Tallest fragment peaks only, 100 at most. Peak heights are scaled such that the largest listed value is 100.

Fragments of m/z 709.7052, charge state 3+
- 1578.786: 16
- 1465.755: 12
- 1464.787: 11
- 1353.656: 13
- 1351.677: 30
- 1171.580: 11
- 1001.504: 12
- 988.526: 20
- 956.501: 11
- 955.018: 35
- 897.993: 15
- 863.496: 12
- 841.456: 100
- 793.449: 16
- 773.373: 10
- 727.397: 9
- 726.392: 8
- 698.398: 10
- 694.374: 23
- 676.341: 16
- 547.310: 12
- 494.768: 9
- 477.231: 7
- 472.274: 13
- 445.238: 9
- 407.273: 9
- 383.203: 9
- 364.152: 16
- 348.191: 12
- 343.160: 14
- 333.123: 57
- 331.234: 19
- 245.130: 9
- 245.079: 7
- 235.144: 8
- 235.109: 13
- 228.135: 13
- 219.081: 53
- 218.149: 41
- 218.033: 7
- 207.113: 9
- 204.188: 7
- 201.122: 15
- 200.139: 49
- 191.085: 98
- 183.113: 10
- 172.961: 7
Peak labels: 191.085 a2; 200.139 y2-H2O; 201.122 y2-NH3; 218.149 y2; 219.081 b2; 228.135 NL internal; 245.130 PF internal; 331.234 y3; 333.123 b3; 348.191 VFT internal; 364.152 FTD internal; 383.203 PER internal; 477.231 FTDI internal; 547.310 y5; 694.374 y6; 726.392 PERPFV internal; 793.449 y7; 841.456 y14^2+; 897.993 y15^2+; 955.018 y16^2+; 956.501 y8; 1171.580 b10
Proposed peptides:
1. SMNLPERPFVYVFTDIAK (99%)
Theoretical neutral mass: 2126.0870 Da | Error: +3.2 ppm | Share of listed intensity explained: 68% | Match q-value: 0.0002 | Order not fixed by the main ion series: S1-M2, P5-V10, T14-D15, A17-K18

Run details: Sample conditions: organism: Plasmodium falciparum; strain: NF54; extract: streptavidin pull-down of biotinylated proteins; method: nanoLC-MS/MS Orbitrap Exploris 480 DDA positive mode. Enzymatic digestion was performed using trypsin. Fragmentation by HCD.